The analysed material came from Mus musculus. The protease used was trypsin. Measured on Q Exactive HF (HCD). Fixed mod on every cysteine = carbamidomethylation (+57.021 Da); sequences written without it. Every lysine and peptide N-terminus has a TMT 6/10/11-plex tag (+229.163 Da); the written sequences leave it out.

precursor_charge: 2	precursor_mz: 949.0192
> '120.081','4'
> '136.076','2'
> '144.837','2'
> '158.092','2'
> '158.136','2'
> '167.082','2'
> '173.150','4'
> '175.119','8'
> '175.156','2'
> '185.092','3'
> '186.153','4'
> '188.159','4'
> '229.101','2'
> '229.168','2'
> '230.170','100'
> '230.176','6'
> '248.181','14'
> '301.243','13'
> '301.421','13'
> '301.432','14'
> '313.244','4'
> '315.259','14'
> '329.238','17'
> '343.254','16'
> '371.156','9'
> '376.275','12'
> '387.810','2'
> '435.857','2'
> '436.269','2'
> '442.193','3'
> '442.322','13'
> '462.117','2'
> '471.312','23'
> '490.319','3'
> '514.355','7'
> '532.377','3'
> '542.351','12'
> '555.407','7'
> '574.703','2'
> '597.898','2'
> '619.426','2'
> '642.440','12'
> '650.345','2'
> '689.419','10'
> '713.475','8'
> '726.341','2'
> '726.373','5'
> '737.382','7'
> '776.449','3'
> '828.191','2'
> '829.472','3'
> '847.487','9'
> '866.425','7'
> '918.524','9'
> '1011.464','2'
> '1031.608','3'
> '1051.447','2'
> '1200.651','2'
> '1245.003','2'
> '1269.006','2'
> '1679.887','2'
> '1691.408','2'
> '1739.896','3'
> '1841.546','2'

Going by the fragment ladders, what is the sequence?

A precursor at m/z 949.0192 with charge 2+ means a neutral mass of 1896.024 Da.

The y series goes from the C-terminus, and its starting value is water plus a proton (19.018):
y1 376.275: +357.257 = K(+229.16)
y2 490.319: +114.044 = N
y3 650.345: +160.026 = C(+57.02)
y4 737.382: +87.037 = S
y5 866.425: +129.043 = E
The last y ion falls 1030.61 short of MH+, which corresponds to a stretch of undetermined residues

b series (read from the N-terminus; start 1.007, a proton):
b1 343.254: +342.247 = L/I with the terminal +229.16
b2 471.312: +128.058 = Q
b3 542.351: +71.039 = A
b4 689.419: +147.068 = F
b5 776.449: +87.030 = S
b6 847.487: +71.038 = A
b7 918.524: +71.037 = A
b8 1031.608: +113.084 = L/I

Peptide match LQAFSAAIESCNK; calc. mass 1896.018 Da. These steps cannot tell L from I.

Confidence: 0.99
Peak identities:
| m/z | ion |
|---|---|
| 120.081 | immonium F |
| 230.170 | cleaved tag |
| 315.259 | a1 |
| 343.254 | b1 |
| 376.275 | y1 |
| 471.312 | b2 |
| 490.319 | y2 |
| 514.355 | a3 |
| 542.351 | b3 |
| 650.345 | y3 |
| 689.419 | b4 |
| 737.382 | y4 |
| 776.449 | b5 |
| 829.472 | b6-H2O |
| 847.487 | b6 |
| 866.425 | y5 |
| 918.524 | b7 |
| 1031.608 | b8 |